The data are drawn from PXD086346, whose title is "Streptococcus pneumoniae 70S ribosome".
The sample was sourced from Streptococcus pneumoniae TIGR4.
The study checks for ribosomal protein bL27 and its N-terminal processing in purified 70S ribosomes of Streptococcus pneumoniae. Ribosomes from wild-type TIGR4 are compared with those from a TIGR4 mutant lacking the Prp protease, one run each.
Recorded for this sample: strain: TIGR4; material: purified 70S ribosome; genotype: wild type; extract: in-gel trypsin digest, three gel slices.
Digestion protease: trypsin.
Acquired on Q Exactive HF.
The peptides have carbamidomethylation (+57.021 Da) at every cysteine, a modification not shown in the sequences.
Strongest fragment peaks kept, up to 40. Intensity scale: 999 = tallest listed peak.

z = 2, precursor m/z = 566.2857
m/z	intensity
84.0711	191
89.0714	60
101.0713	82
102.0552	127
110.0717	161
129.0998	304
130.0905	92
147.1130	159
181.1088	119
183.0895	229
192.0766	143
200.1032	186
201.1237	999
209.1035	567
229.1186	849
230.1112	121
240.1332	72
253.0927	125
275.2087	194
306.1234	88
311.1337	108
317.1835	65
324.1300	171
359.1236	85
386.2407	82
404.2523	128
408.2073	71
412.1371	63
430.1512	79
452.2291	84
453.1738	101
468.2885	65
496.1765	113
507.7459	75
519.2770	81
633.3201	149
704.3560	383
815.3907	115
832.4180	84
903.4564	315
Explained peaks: 101.0713 = imm. Q; 102.0552 = imm. E; 147.1130 = y1; 200.1032 = internal-AQ; 201.1237 = a2; 229.1186 = b2; 275.2087 = y2; 386.2407 = y3-H2O; 404.2523 = y3; 452.2291 = y8²⁺; 507.7459 = y9-H2O²⁺; 519.2770 = y4; 633.3201 = y5; 704.3560 = y6; 815.3907 = y7-NH3; 832.4180 = y7; 903.4564 = y8
Putative peptide: VEAQANDEKK
Reliability: secure
Modifications: none; Share of listed intensity explained: 56%; Backbone bonds with an ion: 8 of 9; Protein: Small ribosomal subunit protein uS19 (rpsS, P0A4B5); Residues: 19-28; Species: Streptococcus pneumoniae; Observed mass: 1130.557 Da; Residues the ladder does not order: V1-E2